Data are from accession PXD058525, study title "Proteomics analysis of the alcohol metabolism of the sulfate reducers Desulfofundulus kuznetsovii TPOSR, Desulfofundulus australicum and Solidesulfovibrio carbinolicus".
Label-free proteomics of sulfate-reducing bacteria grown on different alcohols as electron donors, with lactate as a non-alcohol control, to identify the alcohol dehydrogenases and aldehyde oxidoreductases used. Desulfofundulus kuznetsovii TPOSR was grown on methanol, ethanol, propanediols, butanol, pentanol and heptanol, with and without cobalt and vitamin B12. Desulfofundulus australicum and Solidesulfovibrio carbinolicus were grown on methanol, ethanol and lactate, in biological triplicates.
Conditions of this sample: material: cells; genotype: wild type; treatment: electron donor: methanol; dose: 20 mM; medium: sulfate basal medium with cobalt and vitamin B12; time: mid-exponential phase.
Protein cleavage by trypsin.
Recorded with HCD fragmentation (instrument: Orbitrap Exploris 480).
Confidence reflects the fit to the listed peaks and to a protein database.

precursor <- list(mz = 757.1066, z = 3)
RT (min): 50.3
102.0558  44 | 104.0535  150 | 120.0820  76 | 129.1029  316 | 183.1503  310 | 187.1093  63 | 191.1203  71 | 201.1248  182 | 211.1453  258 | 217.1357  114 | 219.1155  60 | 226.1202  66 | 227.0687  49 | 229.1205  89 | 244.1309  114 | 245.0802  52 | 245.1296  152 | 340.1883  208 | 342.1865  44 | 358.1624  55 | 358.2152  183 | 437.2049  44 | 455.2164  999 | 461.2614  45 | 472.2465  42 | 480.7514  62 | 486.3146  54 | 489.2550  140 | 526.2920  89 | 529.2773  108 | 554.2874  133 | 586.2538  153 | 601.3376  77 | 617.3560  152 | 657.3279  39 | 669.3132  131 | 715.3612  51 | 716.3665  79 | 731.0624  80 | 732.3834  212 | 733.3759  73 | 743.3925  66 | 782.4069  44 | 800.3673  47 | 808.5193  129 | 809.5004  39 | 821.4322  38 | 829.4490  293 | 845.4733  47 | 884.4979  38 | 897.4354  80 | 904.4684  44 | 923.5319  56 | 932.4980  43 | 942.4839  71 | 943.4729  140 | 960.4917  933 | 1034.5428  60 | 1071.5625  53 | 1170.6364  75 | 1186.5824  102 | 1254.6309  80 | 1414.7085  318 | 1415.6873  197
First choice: LLPPVDAALGSLAQDPALAALPR
Posterior probability: 0.60
Alternatives: other [0.40]
Observed mass: 2268.298 Da
Ion assignments:
  808.5193 y8
  923.5319 y9
  526.2920 y10²⁺
  1034.5428 y10-NH3
  617.3560 b6-H2O